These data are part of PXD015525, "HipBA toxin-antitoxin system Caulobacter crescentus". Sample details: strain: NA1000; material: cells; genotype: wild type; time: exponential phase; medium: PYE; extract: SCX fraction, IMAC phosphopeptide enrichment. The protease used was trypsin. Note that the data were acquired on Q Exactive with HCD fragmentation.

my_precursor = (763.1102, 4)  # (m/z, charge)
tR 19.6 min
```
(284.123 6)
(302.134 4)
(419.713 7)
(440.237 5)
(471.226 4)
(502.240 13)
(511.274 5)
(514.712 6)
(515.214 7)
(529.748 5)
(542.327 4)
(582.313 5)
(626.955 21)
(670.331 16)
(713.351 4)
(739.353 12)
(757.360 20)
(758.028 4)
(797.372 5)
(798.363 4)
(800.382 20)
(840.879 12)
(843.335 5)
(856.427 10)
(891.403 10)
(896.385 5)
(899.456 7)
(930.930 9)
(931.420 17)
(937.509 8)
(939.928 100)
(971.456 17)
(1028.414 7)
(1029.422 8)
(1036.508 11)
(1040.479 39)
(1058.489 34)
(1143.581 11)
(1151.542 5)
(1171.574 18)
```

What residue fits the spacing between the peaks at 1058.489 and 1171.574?
Here the gap is 113.085, a match for leucine or isoleucine (L/I) with its residue mass of 113.084.

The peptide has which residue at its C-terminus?
Arginine, R.

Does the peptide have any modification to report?
Yes. Modification(s): cyclisation to pyroglutamate on the N-terminus.

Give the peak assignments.
440.237: y_4 | 511.274: y_5 | 582.313: y_6 | 713.351: y_7 | 800.382: y_8 | 899.456: y_9 | 1036.508: y_10 | 1151.542: y_11 | 840.879: y_16^2 | 891.403: y_17^2 | 939.928: y_18^2 | 626.955: y_18^3 | 502.240: b_4 | 670.331: b_6 | 757.360: b_7 | 856.427: b_8 | 971.456: b_9 | 1058.489: b_10 | 529.748: b_10^2 | 1171.574: b_11 | 930.930: y_18-18^2 | 931.420: y_18-17^2 | 739.353: b_7-18 | 419.713: b_8-18^2 | 1040.479: b_10-18 | 1143.581: a_11 | 284.123: int(SVD-18) | 302.134: int(SVD)

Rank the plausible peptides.
(pyro)-QRAYPASVDSIPTSANQEDHVSMAAHGAR (confidence 99%)

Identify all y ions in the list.
y4, y5, y6, y7, y8, y9, y10, y11, y16, y17 and y18.

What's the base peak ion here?
At m/z 939.928 the ion is y_18^2, which denotes the last 18 residues (PTSANQEDHVSMAAHGAR), charge 2+.

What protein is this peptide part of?
Histidine ammonia-lyase (hutH, B8H2S1), residues 401 to 429.